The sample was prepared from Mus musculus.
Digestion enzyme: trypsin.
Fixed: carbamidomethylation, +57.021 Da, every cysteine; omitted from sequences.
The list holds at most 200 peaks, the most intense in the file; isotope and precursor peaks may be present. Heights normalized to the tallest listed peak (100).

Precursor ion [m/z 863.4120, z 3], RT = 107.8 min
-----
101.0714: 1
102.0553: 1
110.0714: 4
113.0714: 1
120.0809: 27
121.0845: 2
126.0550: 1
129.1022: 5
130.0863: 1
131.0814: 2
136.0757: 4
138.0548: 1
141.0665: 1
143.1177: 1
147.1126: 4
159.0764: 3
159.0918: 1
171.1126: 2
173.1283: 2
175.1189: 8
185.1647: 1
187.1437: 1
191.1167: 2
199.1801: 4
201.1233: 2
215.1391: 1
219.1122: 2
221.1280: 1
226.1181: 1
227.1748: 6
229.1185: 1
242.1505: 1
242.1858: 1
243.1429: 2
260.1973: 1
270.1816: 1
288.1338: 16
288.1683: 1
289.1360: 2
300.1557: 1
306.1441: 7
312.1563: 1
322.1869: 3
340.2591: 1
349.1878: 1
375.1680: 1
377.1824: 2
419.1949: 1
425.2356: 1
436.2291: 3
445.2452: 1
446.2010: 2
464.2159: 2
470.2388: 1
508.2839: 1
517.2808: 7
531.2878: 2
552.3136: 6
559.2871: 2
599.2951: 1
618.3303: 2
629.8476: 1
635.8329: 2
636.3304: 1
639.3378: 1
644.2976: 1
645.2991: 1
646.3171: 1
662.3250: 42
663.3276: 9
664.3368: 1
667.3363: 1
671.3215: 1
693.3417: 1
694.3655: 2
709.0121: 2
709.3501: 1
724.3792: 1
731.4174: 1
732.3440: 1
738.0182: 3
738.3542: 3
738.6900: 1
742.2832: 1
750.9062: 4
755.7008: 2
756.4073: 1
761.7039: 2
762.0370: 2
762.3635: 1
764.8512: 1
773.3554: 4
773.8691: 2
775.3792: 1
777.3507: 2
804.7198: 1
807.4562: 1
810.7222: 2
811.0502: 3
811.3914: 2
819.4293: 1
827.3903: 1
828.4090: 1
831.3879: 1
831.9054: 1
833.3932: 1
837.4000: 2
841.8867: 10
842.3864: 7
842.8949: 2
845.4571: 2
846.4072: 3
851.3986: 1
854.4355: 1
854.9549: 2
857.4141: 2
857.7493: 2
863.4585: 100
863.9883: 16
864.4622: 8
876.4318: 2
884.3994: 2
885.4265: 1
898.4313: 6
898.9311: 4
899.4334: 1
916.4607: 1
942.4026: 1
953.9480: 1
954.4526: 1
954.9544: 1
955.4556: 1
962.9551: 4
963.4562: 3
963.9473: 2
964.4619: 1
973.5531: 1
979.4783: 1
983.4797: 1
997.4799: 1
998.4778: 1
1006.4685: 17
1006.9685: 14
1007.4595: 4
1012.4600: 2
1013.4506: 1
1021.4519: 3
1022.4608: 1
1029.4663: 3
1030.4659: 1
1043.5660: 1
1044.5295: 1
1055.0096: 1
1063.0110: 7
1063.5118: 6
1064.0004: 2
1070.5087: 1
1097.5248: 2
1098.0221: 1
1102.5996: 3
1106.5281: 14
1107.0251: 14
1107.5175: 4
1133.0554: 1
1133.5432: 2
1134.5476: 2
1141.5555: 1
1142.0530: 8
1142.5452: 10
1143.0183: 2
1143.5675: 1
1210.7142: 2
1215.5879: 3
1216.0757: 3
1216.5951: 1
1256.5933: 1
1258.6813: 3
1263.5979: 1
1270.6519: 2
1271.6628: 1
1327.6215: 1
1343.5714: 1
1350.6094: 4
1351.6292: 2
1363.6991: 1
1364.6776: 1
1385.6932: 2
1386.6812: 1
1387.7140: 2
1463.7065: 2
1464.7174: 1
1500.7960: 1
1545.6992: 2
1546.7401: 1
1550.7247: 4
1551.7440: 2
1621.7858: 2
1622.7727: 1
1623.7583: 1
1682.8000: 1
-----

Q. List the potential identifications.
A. GTFASLSELHCDKLH(ox)VDPENFR
Chance of being right: 90%
Close rivals: none

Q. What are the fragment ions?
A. 102.06 [Imm-E] | 110.07 [Imm-H] | 120.08 [Imm-F] | 121.08 [Imm-F isotope] | 131.08 [a2] | 141.07 [b2-H2O] | 159.08 [b2] | 173.13 [internal SL-CO] | 175.12 [y1] | 191.12 [internal FA-CO] | 201.12 [internal SL] | 219.11 [internal FA] | 242.19 [internal KL] | 288.13 [b3-H2O] | 289.14 [b3-H2O isotope] | 306.14 [b3] | 312.16 [internal VDP] | 322.19 [y2] | 349.19 [a4] | 377.18 [b4] | 436.23 [y3] | 446.20 [b5-H2O] | 464.22 [b5] | 559.29 [b6-H2O] | 635.83 [y10++] | 636.33 [y10++ isotope] | 645.30 [y5-NH3] | 646.32 [b7-H2O] | 662.33 [y5] | 663.33 [y5 isotope] | 664.34 [y5 2nd isotope] | 693.34 [y11++] | 761.70 [y19+++] | 762.04 [y19+++ isotope] | 764.85 [y12-NH3++] | 773.36 [y12++] | 777.35 [y6] | 810.72 [y20+++] | 811.05 [y20+++ isotope] | 811.39 [y20+++ 2nd isotope] | 841.89 [y13++] | 842.39 [y13++ isotope] | 842.89 [y13++ 2nd isotope] | 857.41 [parent-H2O+++] | 857.75 [parent-H2O+++ isotope] | 876.43 [y7] | 898.43 [y14++] | 898.93 [y14++ isotope] | 899.43 [y14++ 2nd isotope] | 953.95 [y15-H2O++] | 954.45 [y15-H2O++ isotope] | 954.95 [y15-H2O++ 2nd isotope] | 955.46 [y15-H2O++ 3rd isotope] | 962.96 [y15++] | 963.46 [y15++ isotope] | 1006.47 [y16++] | 1006.97 [y16++ isotope] | 1012.46 [y8-NH3] | 1029.47 [y8] | 1030.47 [y8 isotope] | 1063.01 [y17++] | 1063.51 [y17++ isotope] | 1097.52 [y18-H2O++] | 1098.02 [y18-H2O++ isotope] | 1106.53 [y18++] | 1107.03 [y18++ isotope] | 1107.52 [y18++ 2nd isotope] | 1133.06 [y19-H2O++] | 1133.54 [y19-NH3++] | 1142.05 [y19++] | 1142.55 [y19++ isotope] | 1215.59 [y20++] | 1270.65 [y10] | 1271.66 [y10 isotope] | 1385.69 [y11] | 1545.70 [y12]